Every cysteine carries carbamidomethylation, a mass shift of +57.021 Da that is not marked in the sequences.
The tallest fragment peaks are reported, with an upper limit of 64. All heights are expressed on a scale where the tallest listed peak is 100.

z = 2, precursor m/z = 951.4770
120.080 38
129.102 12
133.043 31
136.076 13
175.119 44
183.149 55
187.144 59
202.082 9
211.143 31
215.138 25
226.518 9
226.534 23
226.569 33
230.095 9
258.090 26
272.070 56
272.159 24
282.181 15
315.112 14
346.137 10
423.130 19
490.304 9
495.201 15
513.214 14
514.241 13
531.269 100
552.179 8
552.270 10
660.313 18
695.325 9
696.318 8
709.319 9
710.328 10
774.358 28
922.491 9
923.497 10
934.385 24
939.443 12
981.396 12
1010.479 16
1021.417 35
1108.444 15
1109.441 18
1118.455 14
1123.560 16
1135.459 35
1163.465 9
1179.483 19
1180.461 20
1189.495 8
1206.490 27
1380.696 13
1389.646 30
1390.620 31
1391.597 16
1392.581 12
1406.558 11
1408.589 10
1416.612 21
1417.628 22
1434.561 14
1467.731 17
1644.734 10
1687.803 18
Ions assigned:
- 187.144: a2
- 120.080: immonium F
- 215.138: b2
- 272.159: b3
- 1687.803: y16
- 1467.731: y14
- 1010.479: y9
- 1123.560: y10
- 136.076: immonium Y
- 1380.696: y13
- 939.443: y8
- 552.270: y4
- 710.328: y6
ID: TIGYSGSILATQSAKEFE
P(correct): 99%
Mass error: -1.2 ppm | Backbone bonds with an ion: 9 of 17 | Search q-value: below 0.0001 | Source protein: Uncharacterized protein (Ferpe_1343, H9UD27) | Taxon: Fervidobacterium pennivorans | Observed mass: 1900.939 Da | Cleavage: one end was not made by the enzyme

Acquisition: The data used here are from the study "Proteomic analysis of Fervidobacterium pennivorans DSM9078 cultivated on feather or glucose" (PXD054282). The sample analysed here came from Fervidobacterium pennivorans DSM 9078. Enzyme: trypsin. The spectra were recorded on Orbitrap Exploris 480.